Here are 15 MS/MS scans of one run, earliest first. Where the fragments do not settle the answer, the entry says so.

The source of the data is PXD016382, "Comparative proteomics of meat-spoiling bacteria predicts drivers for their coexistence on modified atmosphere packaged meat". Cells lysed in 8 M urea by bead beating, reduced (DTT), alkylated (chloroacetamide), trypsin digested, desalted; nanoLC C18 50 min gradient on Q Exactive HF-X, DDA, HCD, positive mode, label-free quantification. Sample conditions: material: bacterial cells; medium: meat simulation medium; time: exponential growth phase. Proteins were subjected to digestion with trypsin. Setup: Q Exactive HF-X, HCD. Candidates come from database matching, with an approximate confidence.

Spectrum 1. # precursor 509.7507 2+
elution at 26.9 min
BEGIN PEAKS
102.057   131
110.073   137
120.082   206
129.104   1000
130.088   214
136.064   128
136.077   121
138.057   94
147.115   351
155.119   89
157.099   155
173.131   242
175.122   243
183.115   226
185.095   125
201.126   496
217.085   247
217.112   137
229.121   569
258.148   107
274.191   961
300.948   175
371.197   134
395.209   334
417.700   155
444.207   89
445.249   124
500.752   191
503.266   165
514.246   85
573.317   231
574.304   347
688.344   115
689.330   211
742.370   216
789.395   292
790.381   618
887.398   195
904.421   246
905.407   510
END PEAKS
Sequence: IDTDANN(+0.98)VR
Est. probability: 95%
Lower-ranked matches: IDTDAN(+0.98)NVR (5%)
Localization is not certain.
Modified residues: deamidation on N7; Molecular formula: C40H67N13O18; Calculated mass: 1017.4727 Da; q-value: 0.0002; Order not shown by the fragments: N6-N7
Assigned peaks for the first candidate:
BEGIN PEAKS
102.057   131 <none>
110.073   137 <none>
120.082   206 <none>
129.104   1000 <none>
130.088   214 <none>
136.064   128 <none>
136.077   121 <none>
138.057   94 <none>
147.115   351 <none>
155.119   89 <none>
157.099   155 <none>
173.131   242 <none>
175.122   243 <y1+>
183.115   226 <none>
185.095   125 <none>
201.126   496 <a2+>
217.085   247 <internal DT>
217.112   137 <none>
229.121   569 <b2+>
258.148   107 <none>
274.191   961 <y2+>
300.948   175 <none>
371.197   134 <none>
395.209   334 <none>
417.700   155 <none>
444.207   89 <y8-H2O++>
445.249   124 <none>
500.752   191 <none>
503.266   165 <y4+>
514.246   85 <none>
573.317   231 <none>
574.304   347 <y5+>
688.344   115 <none>
689.330   211 <y6+>
742.370   216 <none>
789.395   292 <none>
790.381   618 <y7+>
887.398   195 <y8-H2O+>
904.421   246 <none>
905.407   510 <y8+>
END PEAKS

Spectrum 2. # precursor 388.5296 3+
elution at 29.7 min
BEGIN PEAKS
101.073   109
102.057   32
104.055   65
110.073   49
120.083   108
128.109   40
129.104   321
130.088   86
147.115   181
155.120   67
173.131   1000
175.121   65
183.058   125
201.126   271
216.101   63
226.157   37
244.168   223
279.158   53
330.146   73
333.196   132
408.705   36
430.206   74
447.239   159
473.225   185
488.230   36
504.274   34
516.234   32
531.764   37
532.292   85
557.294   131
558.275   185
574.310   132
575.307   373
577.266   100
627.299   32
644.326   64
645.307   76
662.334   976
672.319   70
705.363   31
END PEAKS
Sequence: TVEEKFDN(-17.03)AK
Est. probability: 70%
Assigned peaks:
BEGIN PEAKS
101.073   109 <none>
102.057   32 <immonium E>
104.055   65 <none>
110.073   49 <none>
120.083   108 <immonium F>
128.109   40 <none>
129.104   321 <y1-H2O+>
130.088   86 <y1-NH3+>
147.115   181 <y1+>
155.120   67 <none>
173.131   1000 <a2+>
175.121   65 <none>
183.058   125 <none>
201.126   271 <b2+>
216.101   63 <none>
226.157   37 <none>
244.168   223 <none>
279.158   53 <none>
330.146   73 <none>
333.196   132 <none>
408.705   36 <y7-H2O++>
430.206   74 <none>
447.239   159 <none>
473.225   185 <y8-H2O++>
488.230   36 <none>
504.274   34 <none>
516.234   32 <none>
531.764   37 <y9++>
532.292   85 <none>
557.294   131 <none>
558.275   185 <none>
574.310   132 <none>
575.307   373 <none>
577.266   100 <y5+>
627.299   32 <none>
644.326   64 <none>
645.307   76 <none>
662.334   976 <none>
672.319   70 <none>
705.363   31 <y6+>
END PEAKS

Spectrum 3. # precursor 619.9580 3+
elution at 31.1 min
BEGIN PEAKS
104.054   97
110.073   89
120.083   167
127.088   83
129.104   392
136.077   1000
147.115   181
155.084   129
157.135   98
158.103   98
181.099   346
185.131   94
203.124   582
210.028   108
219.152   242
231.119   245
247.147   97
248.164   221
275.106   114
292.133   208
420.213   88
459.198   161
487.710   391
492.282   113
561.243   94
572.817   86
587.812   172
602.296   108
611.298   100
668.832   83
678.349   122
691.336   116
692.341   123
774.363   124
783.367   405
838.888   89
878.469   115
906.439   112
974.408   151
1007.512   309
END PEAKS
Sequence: YQGGN(+0.98)NAGHTIWHGDTK with an M+1 precursor
Est. probability: 75%
Lower-ranked matches: YQGGNN(+0.98)AGHTIWHGDTK with an M+1 precursor (5%)
Assigned peaks for the first candidate:
BEGIN PEAKS
104.054   97 <none>
110.073   89 <immonium H>
120.083   167 <none>
127.088   83 <none>
129.104   392 <y1-H2O+>
136.077   1000 <immonium Y>
147.115   181 <y1+>
155.084   129 <none>
157.135   98 <none>
158.103   98 <none>
181.099   346 <none>
185.131   94 <none>
203.124   582 <none>
210.028   108 <none>
219.152   242 <none>
231.119   245 <none>
247.147   97 <none>
248.164   221 <y2+>
275.106   114 <b2-NH3+>
292.133   208 <b2+>
420.213   88 <y4+>
459.198   161 <none>
487.710   391 <none>
492.282   113 <none>
561.243   94 <none>
572.817   86 <none>
587.812   172 <none>
602.296   108 <none>
611.298   100 <none>
668.832   83 <y12++>
678.349   122 <none>
691.336   116 <none>
692.341   123 <none>
774.363   124 <y15-H2O++>
783.367   405 <y15++>
838.888   89 <y16-NH3++>
878.469   115 <none>
906.439   112 <none>
974.408   151 <none>
1007.512   309 <none>
END PEAKS

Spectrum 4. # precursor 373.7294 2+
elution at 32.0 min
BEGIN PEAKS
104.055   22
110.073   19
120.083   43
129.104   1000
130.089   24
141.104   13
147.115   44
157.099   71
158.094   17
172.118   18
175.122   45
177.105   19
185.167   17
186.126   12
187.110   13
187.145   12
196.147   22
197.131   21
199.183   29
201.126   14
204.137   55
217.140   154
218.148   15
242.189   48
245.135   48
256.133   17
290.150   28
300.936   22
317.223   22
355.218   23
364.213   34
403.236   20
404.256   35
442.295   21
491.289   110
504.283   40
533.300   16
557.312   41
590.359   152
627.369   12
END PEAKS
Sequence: GVVSSLGK
Est. probability: 90%
Lower-ranked matches: GVVSSIGK (10%)
Leucine and isoleucine cannot be told apart here.
Modified residues: none; Molecular formula: C32H59N9O11; Calculated mass: 745.4334 Da; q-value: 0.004; Order not shown by the fragments: G1-V2
Assigned peaks for the first candidate:
BEGIN PEAKS
104.055   22 <none>
110.073   19 <none>
120.083   43 <none>
129.104   1000 <a2+>
130.089   24 <y1-NH3+>
141.104   13 <none>
147.115   44 <y1+>
157.099   71 <b2+>
158.094   17 <none>
172.118   18 <none>
175.122   45 <none>
177.105   19 <none>
185.167   17 <none>
186.126   12 <y2-H2O+>
187.110   13 <y2-NH3+>
187.145   12 <none>
196.147   22 <none>
197.131   21 <none>
199.183   29 <none>
201.126   14 <internal SL>
204.137   55 <y2+>
217.140   154 <none>
218.148   15 <none>
242.189   48 <none>
245.135   48 <none>
256.133   17 <none>
290.150   28 <none>
300.936   22 <none>
317.223   22 <y3+>
355.218   23 <none>
364.213   34 <none>
403.236   20 <none>
404.256   35 <y4+>
442.295   21 <none>
491.289   110 <y5+>
504.283   40 <none>
533.300   16 <none>
557.312   41 <none>
590.359   152 <y6+>
627.369   12 <none>
END PEAKS

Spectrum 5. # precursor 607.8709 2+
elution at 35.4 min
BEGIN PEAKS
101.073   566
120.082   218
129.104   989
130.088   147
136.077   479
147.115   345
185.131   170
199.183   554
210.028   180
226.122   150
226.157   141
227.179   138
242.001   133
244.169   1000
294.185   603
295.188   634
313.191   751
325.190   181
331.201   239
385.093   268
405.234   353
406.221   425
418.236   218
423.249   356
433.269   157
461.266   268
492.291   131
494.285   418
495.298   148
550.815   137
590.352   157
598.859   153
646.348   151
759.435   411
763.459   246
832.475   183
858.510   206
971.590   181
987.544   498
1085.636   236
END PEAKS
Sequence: KNLVIVESPSK with an M+1 precursor
Est. probability: 98%
Modified residues: none; Molecular formula: C54H96N14O17; Calculated mass: 1212.7078 Da; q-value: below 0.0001; Order not shown by the fragments: V6-E7, P9-S10
Assigned peaks:
BEGIN PEAKS
101.073   566 <none>
120.082   218 <none>
129.104   989 <y1-H2O+>
130.088   147 <y1-NH3+>
136.077   479 <none>
147.115   345 <y1+>
185.131   170 <none>
199.183   554 <none>
210.028   180 <none>
226.122   150 <b2-NH3+>
226.157   141 <none>
227.179   138 <none>
242.001   133 <none>
244.169   1000 <none>
294.185   603 <none>
295.188   634 <none>
313.191   751 <y3-H2O+>
325.190   181 <none>
331.201   239 <y3+>
385.093   268 <none>
405.234   353 <none>
406.221   425 <none>
418.236   218 <y4+>
423.249   356 <none>
433.269   157 <b8-H2O++>
461.266   268 <none>
492.291   131 <none>
494.285   418 <none>
495.298   148 <none>
550.815   137 <none>
590.352   157 <none>
598.859   153 <parent-NH3++>
646.348   151 <y6+>
759.435   411 <y7+>
763.459   246 <none>
832.475   183 <none>
858.510   206 <y8+>
971.590   181 <y9+>
987.544   498 <none>
1085.636   236 <y10+>
END PEAKS

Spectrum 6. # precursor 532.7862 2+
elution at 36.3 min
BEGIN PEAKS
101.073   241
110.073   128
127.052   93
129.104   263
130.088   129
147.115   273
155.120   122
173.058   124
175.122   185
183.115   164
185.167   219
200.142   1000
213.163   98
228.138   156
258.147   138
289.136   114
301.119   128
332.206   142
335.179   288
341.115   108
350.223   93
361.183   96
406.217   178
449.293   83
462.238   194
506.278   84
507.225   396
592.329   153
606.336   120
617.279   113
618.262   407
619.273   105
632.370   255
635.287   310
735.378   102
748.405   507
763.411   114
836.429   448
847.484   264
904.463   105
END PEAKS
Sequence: NITETVMQK with an M+1 precursor
Est. probability: 99%
Modified residues: none; Molecular formula: C44H78N12O16S; Calculated mass: 1062.5379 Da; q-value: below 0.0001; Order not shown by the fragments: N1-I2, T5-V6, M7-Q8
Assigned peaks:
BEGIN PEAKS
101.073   241 <immonium Q>
110.073   128 <none>
127.052   93 <none>
129.104   263 <y1-H2O+>
130.088   129 <y1-NH3+>
147.115   273 <y1+>
155.120   122 <none>
173.058   124 <none>
175.122   185 <none>
183.115   164 <none>
185.167   219 <none>
200.142   1000 <a2+>
213.163   98 <none>
228.138   156 <b2+>
258.147   138 <y2-NH3+>
289.136   114 <none>
301.119   128 <none>
332.206   142 <none>
335.179   288 <none>
341.115   108 <none>
350.223   93 <none>
361.183   96 <none>
406.217   178 <y3+>
449.293   83 <none>
462.238   194 <none>
506.278   84 <none>
507.225   396 <none>
592.329   153 <none>
606.336   120 <y5+>
617.279   113 <none>
618.262   407 <none>
619.273   105 <none>
632.370   255 <none>
635.287   310 <none>
735.378   102 <y6+>
748.405   507 <none>
763.411   114 <none>
836.429   448 <y7+>
847.484   264 <none>
904.463   105 <none>
END PEAKS

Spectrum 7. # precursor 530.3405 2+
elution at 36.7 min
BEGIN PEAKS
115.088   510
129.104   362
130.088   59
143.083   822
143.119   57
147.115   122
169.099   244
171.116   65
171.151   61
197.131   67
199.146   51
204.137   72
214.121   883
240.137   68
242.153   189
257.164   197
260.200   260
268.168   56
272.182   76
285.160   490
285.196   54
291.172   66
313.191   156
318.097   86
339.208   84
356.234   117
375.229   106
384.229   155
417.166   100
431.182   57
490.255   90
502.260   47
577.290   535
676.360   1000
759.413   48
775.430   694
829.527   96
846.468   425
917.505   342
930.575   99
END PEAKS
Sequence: KTGAIIALSGK with an M+1 precursor
Est. probability: 90%
Modified residues: none; Molecular formula: C47H87N13O14; Calculated mass: 1057.6495 Da; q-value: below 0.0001; Order not shown by the fragments: G3-L8
Assigned peaks:
BEGIN PEAKS
115.088   510 <none>
129.104   362 <y1-H2O+>
130.088   59 <y1-NH3+>
143.083   822 <none>
143.119   57 <none>
147.115   122 <y1+>
169.099   244 <none>
171.116   65 <none>
171.151   61 <none>
197.131   67 <none>
199.146   51 <none>
204.137   72 <y2+>
214.121   883 <none>
240.137   68 <none>
242.153   189 <none>
257.164   197 <none>
260.200   260 <none>
268.168   56 <none>
272.182   76 <none>
285.160   490 <none>
285.196   54 <none>
291.172   66 <y3+>
313.191   156 <none>
318.097   86 <none>
339.208   84 <none>
356.234   117 <none>
375.229   106 <none>
384.229   155 <none>
417.166   100 <none>
431.182   57 <none>
490.255   90 <none>
502.260   47 <none>
577.290   535 <none>
676.360   1000 <none>
759.413   48 <none>
775.430   694 <none>
829.527   96 <y9+>
846.468   425 <none>
917.505   342 <none>
930.575   99 <y10+>
END PEAKS

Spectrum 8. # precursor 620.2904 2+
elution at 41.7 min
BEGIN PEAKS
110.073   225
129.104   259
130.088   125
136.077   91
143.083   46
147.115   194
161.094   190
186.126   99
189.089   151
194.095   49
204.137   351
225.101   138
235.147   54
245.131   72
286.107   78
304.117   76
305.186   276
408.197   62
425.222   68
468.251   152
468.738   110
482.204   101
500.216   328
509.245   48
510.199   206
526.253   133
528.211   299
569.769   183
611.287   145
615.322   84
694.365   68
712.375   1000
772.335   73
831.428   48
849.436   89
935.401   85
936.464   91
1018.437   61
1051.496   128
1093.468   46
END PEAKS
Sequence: TSDSHPFYTGK
Est. probability: 99%
Modified residues: none; Molecular formula: C55H78N14O19; Calculated mass: 1238.5568 Da; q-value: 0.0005; Order not shown by the fragments: none
Assigned peaks:
BEGIN PEAKS
110.073   225 <immonium H>
129.104   259 <y1-H2O+>
130.088   125 <y1-NH3+>
136.077   91 <immonium Y>
143.083   46 <none>
147.115   194 <y1+>
161.094   190 <a2+>
186.126   99 <y2-H2O+>
189.089   151 <b2+>
194.095   49 <none>
204.137   351 <y2+>
225.101   138 <internal SH>
235.147   54 <none>
245.131   72 <internal PF>
286.107   78 <b3-H2O+>
304.117   76 <b3+>
305.186   276 <y3+>
408.197   62 <internal PFY>
425.222   68 <y7++>
468.251   152 <y4+>
468.738   110 <y8++>
482.204   101 <none>
500.216   328 <a5+>
509.245   48 <internal PFYT>
510.199   206 <b5-H2O+>
526.253   133 <y9++>
528.211   299 <b5+>
569.769   183 <y10++>
611.287   145 <parent-H2O++>
615.322   84 <y5+>
694.365   68 <y6-H2O+>
712.375   1000 <y6+>
772.335   73 <b7+>
831.428   48 <y7-H2O+>
849.436   89 <y7+>
935.401   85 <b8+>
936.464   91 <y8+>
1018.437   61 <b9-H2O+>
1051.496   128 <y9+>
1093.468   46 <b10+>
END PEAKS

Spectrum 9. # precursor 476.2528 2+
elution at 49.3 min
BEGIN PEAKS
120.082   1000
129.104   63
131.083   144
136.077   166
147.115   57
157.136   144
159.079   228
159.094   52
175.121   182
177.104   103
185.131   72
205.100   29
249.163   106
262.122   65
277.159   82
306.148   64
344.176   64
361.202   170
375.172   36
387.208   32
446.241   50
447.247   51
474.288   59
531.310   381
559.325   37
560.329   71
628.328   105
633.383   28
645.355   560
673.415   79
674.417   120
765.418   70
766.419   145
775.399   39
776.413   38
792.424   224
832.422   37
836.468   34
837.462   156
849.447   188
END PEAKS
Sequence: TGFNGLWR with an M+1 precursor
Est. probability: 99%
Modified residues: none; Molecular formula: C44H63N13O11; Calculated mass: 949.4770 Da; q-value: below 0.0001; Order not shown by the fragments: none
Assigned peaks:
BEGIN PEAKS
120.082   1000 <immonium F>
129.104   63 <none>
131.083   144 <a2+>
136.077   166 <none>
147.115   57 <none>
157.136   144 <none>
159.079   228 <b2+>
159.094   52 <immonium W>
175.121   182 <y1+>
177.104   103 <internal GF-CO>
185.131   72 <none>
205.100   29 <internal GF>
249.163   106 <none>
262.122   65 <internal FN>
277.159   82 <none>
306.148   64 <b3+>
344.176   64 <y2-NH3+>
361.202   170 <y2+>
375.172   36 <none>
387.208   32 <none>
446.241   50 <none>
447.247   51 <none>
474.288   59 <y3+>
531.310   381 <y4+>
559.325   37 <none>
560.329   71 <none>
628.328   105 <y5-NH3+>
633.383   28 <none>
645.355   560 <y5+>
673.415   79 <none>
674.417   120 <none>
765.418   70 <none>
766.419   145 <none>
775.399   39 <y6-NH3+>
776.413   38 <none>
792.424   224 <y6+>
832.422   37 <y7-NH3+>
836.468   34 <none>
837.462   156 <none>
849.447   188 <y7+>
END PEAKS

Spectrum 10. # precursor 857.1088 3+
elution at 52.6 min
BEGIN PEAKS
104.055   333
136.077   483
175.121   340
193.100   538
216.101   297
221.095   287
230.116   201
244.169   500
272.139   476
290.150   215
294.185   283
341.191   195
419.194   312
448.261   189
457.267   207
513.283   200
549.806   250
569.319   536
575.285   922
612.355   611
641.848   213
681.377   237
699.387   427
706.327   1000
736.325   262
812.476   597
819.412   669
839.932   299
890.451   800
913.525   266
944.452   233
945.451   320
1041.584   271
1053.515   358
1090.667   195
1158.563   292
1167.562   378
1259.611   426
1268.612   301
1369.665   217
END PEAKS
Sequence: RN(+0.98)GALVSITQGTTTNYAIMGVEDR with an M+1 precursor
Est. probability: 90%
Modified residues: deamidation on N2; Molecular formula: C107H178N32O39S; Calculated mass: 2567.2650 Da; Order not shown by the fragments: R1-N2, G3-L5, G20-V21
Assigned peaks:
BEGIN PEAKS
104.055   333 <immonium M>
136.077   483 <immonium Y>
175.121   340 <y1+>
193.100   538 <none>
216.101   297 <internal TN>
221.095   287 <none>
230.116   201 <internal TQ>
244.169   500 <none>
272.139   476 <b2+>
290.150   215 <y2+>
294.185   283 <none>
341.191   195 <b7-H2O++>
419.194   312 <y3+>
448.261   189 <b9-H2O++>
457.267   207 <b9++>
513.283   200 <b5+>
549.806   250 <b11++>
569.319   536 <none>
575.285   922 <y5+>
612.355   611 <b6+>
641.848   213 <b13-H2O++>
681.377   237 <b7-H2O+>
699.387   427 <b7+>
706.327   1000 <y6+>
736.325   262 <none>
812.476   597 <b8+>
819.412   669 <y7+>
839.932   299 <b16++>
890.451   800 <y8+>
913.525   266 <b9+>
944.452   233 <none>
945.451   320 <none>
1041.584   271 <b10+>
1053.515   358 <y9+>
1090.667   195 <none>
1158.563   292 <none>
1167.562   378 <y10+>
1259.611   426 <none>
1268.612   301 <y11+>
1369.665   217 <y12+>
END PEAKS

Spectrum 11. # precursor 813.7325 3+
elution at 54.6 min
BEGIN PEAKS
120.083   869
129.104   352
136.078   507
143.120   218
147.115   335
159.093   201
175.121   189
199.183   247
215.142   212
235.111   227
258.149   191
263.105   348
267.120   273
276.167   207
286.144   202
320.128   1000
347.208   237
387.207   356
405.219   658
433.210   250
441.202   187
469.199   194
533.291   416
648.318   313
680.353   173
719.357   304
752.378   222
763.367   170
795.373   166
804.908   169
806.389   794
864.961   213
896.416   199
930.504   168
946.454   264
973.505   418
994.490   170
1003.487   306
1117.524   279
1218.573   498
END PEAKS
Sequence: VPDIDLNFSGDYQPIAHNYMK with an M+2 precursor
Est. probability: 55%
Assigned peaks:
BEGIN PEAKS
120.083   869 <immonium F>
129.104   352 <none>
136.078   507 <immonium Y>
143.120   218 <none>
147.115   335 <y1+>
159.093   201 <none>
175.121   189 <none>
199.183   247 <none>
215.142   212 <none>
235.111   227 <none>
258.149   191 <none>
263.105   348 <none>
267.120   273 <none>
276.167   207 <none>
286.144   202 <none>
320.128   1000 <none>
347.208   237 <none>
387.207   356 <none>
405.219   658 <none>
433.210   250 <none>
441.202   187 <none>
469.199   194 <none>
533.291   416 <none>
648.318   313 <none>
680.353   173 <none>
719.357   304 <none>
752.378   222 <none>
763.367   170 <y6+>
795.373   166 <none>
804.908   169 <none>
806.389   794 <none>
864.961   213 <none>
896.416   199 <none>
930.504   168 <none>
946.454   264 <none>
973.505   418 <y8+>
994.490   170 <none>
1003.487   306 <none>
1117.524   279 <none>
1218.573   498 <none>
END PEAKS

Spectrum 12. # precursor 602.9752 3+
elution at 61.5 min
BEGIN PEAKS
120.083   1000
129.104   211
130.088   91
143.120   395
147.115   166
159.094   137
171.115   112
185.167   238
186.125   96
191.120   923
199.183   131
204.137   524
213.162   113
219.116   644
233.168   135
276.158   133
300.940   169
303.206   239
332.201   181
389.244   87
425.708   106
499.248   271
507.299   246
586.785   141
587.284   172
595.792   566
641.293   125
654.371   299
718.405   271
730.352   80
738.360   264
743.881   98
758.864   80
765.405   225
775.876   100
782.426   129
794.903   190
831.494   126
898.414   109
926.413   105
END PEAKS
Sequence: AFIVADPGMVQFGFVGK plus an aluminium ion in place of three protons (+23.958 Da), site not determined
Est. probability: 90%
Assigned peaks:
BEGIN PEAKS
120.083   1000 <immonium F>
129.104   211 <y1-H2O+>
130.088   91 <y1-NH3+>
143.120   395 <internal VA-CO>
147.115   166 <y1+>
159.094   137 <none>
171.115   112 <internal VA>
185.167   238 <internal IV-CO>
186.125   96 <y2-H2O+>
191.120   923 <a2+>
199.183   131 <none>
204.137   524 <y2+>
213.162   113 <internal IV>
219.116   644 <b2+>
233.168   135 <none>
276.158   133 <none>
300.940   169 <none>
303.206   239 <y3+>
332.201   181 <b3+>
389.244   87 <none>
425.708   106 <none>
499.248   271 <none>
507.299   246 <y5+>
586.785   141 <none>
587.284   172 <none>
595.792   566 <none>
641.293   125 <b6+>
654.371   299 <y6+>
718.405   271 <none>
730.352   80 <none>
738.360   264 <y14++>
743.881   98 <none>
758.864   80 <none>
765.405   225 <y7-NH3+>
775.876   100 <none>
782.426   129 <y7+>
794.903   190 <y15++>
831.494   126 <none>
898.414   109 <a9+>
926.413   105 <b9+>
END PEAKS

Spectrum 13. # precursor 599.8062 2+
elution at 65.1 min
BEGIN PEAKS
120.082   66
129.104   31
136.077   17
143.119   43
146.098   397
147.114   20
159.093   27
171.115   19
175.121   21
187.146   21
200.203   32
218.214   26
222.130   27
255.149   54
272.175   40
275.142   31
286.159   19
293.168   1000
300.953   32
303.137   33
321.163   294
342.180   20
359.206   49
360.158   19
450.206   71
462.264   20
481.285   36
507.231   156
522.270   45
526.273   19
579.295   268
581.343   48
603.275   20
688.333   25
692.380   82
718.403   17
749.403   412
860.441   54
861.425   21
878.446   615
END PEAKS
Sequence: (+26.02)-FFEGLGYSPR
Est. probability: 75%
Assigned peaks:
BEGIN PEAKS
120.082   66 <immonium F>
129.104   31 <none>
136.077   17 <immonium Y>
143.119   43 <internal GL-CO>
146.098   397 <a1+>
147.114   20 <none>
159.093   27 <none>
171.115   19 <internal GL>
175.121   21 <y1+>
187.146   21 <none>
200.203   32 <none>
218.214   26 <none>
222.130   27 <none>
255.149   54 <y2-NH3+>
272.175   40 <y2+>
275.142   31 <none>
286.159   19 <none>
293.168   1000 <a2+>
300.953   32 <none>
303.137   33 <none>
321.163   294 <b2+>
342.180   20 <y3-NH3+>
359.206   49 <y3+>
360.158   19 <none>
450.206   71 <b3+>
462.264   20 <none>
481.285   36 <none>
507.231   156 <b4+>
522.270   45 <y4+>
526.273   19 <none>
579.295   268 <y5+>
581.343   48 <none>
603.275   20 <none>
688.333   25 <none>
692.380   82 <y6+>
718.403   17 <none>
749.403   412 <y7+>
860.441   54 <y8-H2O+>
861.425   21 <y8-NH3+>
878.446   615 <y8+>
END PEAKS

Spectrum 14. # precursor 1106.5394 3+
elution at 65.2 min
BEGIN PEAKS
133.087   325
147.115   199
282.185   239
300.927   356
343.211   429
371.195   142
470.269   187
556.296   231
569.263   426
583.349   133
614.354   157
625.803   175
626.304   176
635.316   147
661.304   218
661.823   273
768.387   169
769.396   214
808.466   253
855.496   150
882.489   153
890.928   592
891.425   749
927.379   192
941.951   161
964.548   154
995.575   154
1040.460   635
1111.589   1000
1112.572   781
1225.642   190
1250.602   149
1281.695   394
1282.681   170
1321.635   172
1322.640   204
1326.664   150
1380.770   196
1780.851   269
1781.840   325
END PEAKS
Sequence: DLMHWEDLPIALTPGDSEDTDGVFSGSAIVK with an M+2 precursor
Est. probability: 90%
Modified residues: none; Molecular formula: C146H223N35O51S; Calculated mass: 3314.5653 Da; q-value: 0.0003; Order not shown by the fragments: D1-D7, L12-T13, P14-D21, G22-V23, F24-V30
Assigned peaks:
BEGIN PEAKS
133.087   325 <none>
147.115   199 <y1+>
282.185   239 <internal PIA>
300.927   356 <none>
343.211   429 <none>
371.195   142 <none>
470.269   187 <none>
556.296   231 <none>
569.263   426 <b9++>
583.349   133 <none>
614.354   157 <none>
625.803   175 <b10++>
626.304   176 <b10++ 13C>
635.316   147 <none>
661.304   218 <none>
661.823   273 <none>
768.387   169 <b13++>
769.396   214 <none>
808.466   253 <y8+>
855.496   150 <none>
882.489   153 <none>
890.928   592 <y18++>
891.425   749 <y18++ 13C>
927.379   192 <b7+>
941.951   161 <none>
964.548   154 <y10+>
995.575   154 <none>
1040.460   635 <b8+>
1111.589   1000 <none>
1112.572   781 <none>
1225.642   190 <none>
1250.602   149 <b10+>
1281.695   394 <none>
1282.681   170 <none>
1321.635   172 <b11+>
1322.640   204 <b11+ 13C>
1326.664   150 <none>
1380.770   196 <none>
1780.851   269 <y18+>
1781.840   325 <y18+ 13C>
END PEAKS

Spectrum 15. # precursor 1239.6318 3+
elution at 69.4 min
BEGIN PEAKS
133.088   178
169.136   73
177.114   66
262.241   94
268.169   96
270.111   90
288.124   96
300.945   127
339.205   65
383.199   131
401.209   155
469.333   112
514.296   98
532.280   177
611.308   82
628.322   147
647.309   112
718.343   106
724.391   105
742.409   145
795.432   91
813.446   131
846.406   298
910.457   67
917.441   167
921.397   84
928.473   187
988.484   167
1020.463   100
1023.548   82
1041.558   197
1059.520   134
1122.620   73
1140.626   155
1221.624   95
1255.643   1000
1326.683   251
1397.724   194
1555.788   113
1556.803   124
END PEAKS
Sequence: DATILDLADLVSAIEEEFDVSAAAPVAAAGAADGGAAEK with an M+2 precursor
Est. probability: 99%
Modified residues: none; Molecular formula: C160H256N40O61; Calculated mass: 3713.8160 Da; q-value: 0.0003; Order not shown by the fragments: D1-T3, D6-L7, S12-V20, S21-A22, P25-V26, G30-A31, G34-K39
Assigned peaks:
BEGIN PEAKS
133.088   178 <none>
169.136   73 <none>
177.114   66 <none>
262.241   94 <none>
268.169   96 <internal APV>
270.111   90 <b3-H2O+>
288.124   96 <b3+>
300.945   127 <none>
339.205   65 <internal AAPV>
383.199   131 <b4-H2O+>
401.209   155 <b4+>
469.333   112 <none>
514.296   98 <b5+>
532.280   177 <y6+>
611.308   82 <b6-H2O+>
628.322   147 <y15++>
647.309   112 <y7+>
718.343   106 <y8+>
724.391   105 <b7-H2O+>
742.409   145 <b7+>
795.432   91 <b8-H2O+>
813.446   131 <b8+>
846.406   298 <y10+>
910.457   67 <b9-H2O+>
917.441   167 <y11+>
921.397   84 <none>
928.473   187 <b9+>
988.484   167 <y12+>
1020.463   100 <none>
1023.548   82 <b10-H2O+>
1041.558   197 <b10+>
1059.520   134 <y13+>
1122.620   73 <b11-H2O+>
1140.626   155 <b11+>
1221.624   95 <none>
1255.643   1000 <y15+>
1326.683   251 <y16+>
1397.724   194 <y17+>
1555.788   113 <y19+>
1556.803   124 <y19+ 13C>
END PEAKS